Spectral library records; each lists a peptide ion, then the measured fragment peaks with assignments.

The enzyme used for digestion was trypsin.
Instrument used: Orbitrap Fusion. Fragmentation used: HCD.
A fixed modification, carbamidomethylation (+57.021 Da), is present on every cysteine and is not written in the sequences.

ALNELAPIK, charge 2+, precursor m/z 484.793
116.053,105|120.081,333|129.102,264 [y1-H2O]|130.086,150 [y1-NH3]|136.076,519
143.118,159|147.113,319 [y1]|157.134,999 [a2]|171.149,178|175.119,146
185.092,142|185.111,253|185.128,280 [b2]|185.165,196|187.144,110
199.181,103|213.087,125|213.106,103|213.160,108|241.101,254
244.093,135 [internal-NE]|244.166,107|296.124,213|314.135,113|340.169,118
348.188,133|357.178,107 [internal-LNE]|357.250,621 [y3]|411.207,113|428.287,280 [y4]
447.257,145|539.355,598|541.370,227 [y5]|631.378,282|670.412,160 [y6]
730.446,126|767.428,106 [y7-NH3]|772.456,135|784.456,598 [y7]|873.486,112
P(correct): 99%

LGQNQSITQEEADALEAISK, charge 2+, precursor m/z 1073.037
173.458,325|173.467,999|175.119,172|183.149,132|234.145,471 [y2]
242.149,183|243.109,307 [internal-QN]|243.134,163 [internal-LE]|299.171,215 [b3]|300.131,126 [internal-GQN]
314.171,147 [internal-ALE]|347.229,240 [y3]|413.214,282 [b4]|418.266,329 [y4]|425.214,156
500.192,154|541.272,254 [b5]|547.308,267 [y5]|593.266,190|611.280,179 [b6-NH3]
660.391,191 [y6]|706.350,128|724.367,153 [b7-NH3]|731.429,265 [y7]|745.301,131
785.426,160|845.475,122|846.459,142 [y8]|876.480,123|917.495,283 [y9]
995.560,182|1046.537,322 [y10]|1175.577,247 [y11]|1286.613,144 [y12-NH3]|1303.638,277 [y12]
1386.687,123 [y13-H2O]|1404.686,973 [y13]|1405.689,995 [y13 M+1]|1517.767,232 [y14]|1604.798,380 [y15]
P(correct): 99%

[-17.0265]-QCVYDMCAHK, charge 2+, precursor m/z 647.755
120.081,99|129.066,158|129.103,195 [y1-H2O]|130.087,116 [y1-NH3]|133.043,82 [imm(C(cam))]
136.076,436 [imm(Y)]|147.113,222 [y1]|157.134,76|159.113,86|173.129,95
175.119,87|185.129,155|187.144,148|195.113,120|201.124,76
215.139,102|235.145,90|244.076,228 [a2]|252.135,98|266.162,78 [y2-H2O]
272.071,999 [b2]|276.102,86|280.130,144|284.172,212 [y2]|343.144,241 [a3]
355.210,116 [y3]|371.139,571 [b3]|378.167,85 [internal-VYD]|462.690,216 [y7 2+]|515.241,199 [y4]
623.247,93|645.304,288|743.298,75 [y6-H2O]|761.308,682 [y6]|924.371,757 [y7]
1006.468,95|1023.440,160 [y8]|1077.507,118|1078.538,134|1112.508,87
P(correct): 99%